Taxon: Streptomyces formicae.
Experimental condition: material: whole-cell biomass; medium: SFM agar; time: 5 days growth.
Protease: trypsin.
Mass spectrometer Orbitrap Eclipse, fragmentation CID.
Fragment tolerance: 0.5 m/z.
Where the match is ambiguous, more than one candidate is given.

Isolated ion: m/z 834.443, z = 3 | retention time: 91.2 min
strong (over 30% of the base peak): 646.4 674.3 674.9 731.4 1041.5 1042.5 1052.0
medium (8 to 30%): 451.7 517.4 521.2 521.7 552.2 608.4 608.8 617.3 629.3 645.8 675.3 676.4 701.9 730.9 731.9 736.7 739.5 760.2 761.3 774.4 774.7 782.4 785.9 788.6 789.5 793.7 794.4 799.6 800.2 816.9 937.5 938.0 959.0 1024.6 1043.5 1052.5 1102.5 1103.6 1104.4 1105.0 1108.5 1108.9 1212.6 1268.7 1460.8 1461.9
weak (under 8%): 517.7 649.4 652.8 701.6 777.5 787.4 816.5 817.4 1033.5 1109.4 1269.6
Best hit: (+304.21)-GVDIVNMSIGGLPALNDGNNAR (0.90)
Formula: C99[13C]7H178N30[15N]2O35S; Calculated monoisotopic mass: 2500.3029 Da; Matched intensity: 37%; Cleavages seen: 7 of 21; From protein: Outer membrane stress sensor protease DegS (KY5_2774, A0A291Q840); Location: 438-459; Order taken from the database: G1-V5, N6-M7, S8-I9, P13-L15, D17-R22
Ion assignments:
521.2  y10^2
629.3  y6-NH3
646.4  y6
674.3  b11^2
731.4  b12^2
760.2  y7
788.6  b5
1033.5  b7
1041.5  y10
1042.5  y10 13C
1102.5  b8-H2O
1268.7  y13
1269.6  y13 13C
1460.8  b12
1461.9  b12 13C